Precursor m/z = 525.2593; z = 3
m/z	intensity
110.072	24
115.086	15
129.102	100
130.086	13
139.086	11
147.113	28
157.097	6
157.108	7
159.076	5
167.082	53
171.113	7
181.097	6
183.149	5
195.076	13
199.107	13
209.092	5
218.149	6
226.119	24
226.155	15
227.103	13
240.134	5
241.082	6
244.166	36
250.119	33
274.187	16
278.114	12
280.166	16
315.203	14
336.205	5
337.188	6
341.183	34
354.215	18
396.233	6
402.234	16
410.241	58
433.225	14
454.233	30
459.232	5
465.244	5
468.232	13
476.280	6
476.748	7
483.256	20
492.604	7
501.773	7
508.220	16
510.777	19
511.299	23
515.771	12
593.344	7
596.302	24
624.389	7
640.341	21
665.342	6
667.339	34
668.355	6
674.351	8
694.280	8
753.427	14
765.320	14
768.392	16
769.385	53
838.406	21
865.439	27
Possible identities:
1. KPQKEPTAGEPS[Phospho]PK (0.99)
Chemical formula: C65H109N18O25P | Theoretical neutral mass: 1572.7549 Da | Mass error: +0.8 ppm | Matched intensity: 44% | Bonds covered: 7 of 13 | Residues the ladder does not order: K1-P2, K4-T7, G9-E10, P11-S12
Assignments:
mz,ion
129.102,y1-18
130.086,y1-17
147.113,y1
157.097,y3-98(2+)
226.155,b2
244.166,y2
336.205,b3-18
337.188,b3-17
354.215,b3
410.241,y4-98
433.225,y9-98(2+)
483.256,internal-PQKE
492.604,precursor-98(3+)
508.220,y4
593.344,b5-18
596.302,y6-98
665.342,b13-98(2+)
667.339,y7-98
674.351,y13-98(2+)
694.280,y6
765.320,y7
768.392,y8-98
865.439,y9-98

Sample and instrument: organism=Xenopus tropicalis. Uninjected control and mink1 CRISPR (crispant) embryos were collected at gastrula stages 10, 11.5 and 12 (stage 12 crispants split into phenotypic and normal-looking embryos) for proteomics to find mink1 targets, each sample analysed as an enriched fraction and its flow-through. The sample: material: whole embryo lysate, soluble fraction; genotype: wild type; treatment: uninjected control; time: stage 11.5. Run on LTQ Orbitrap Elite.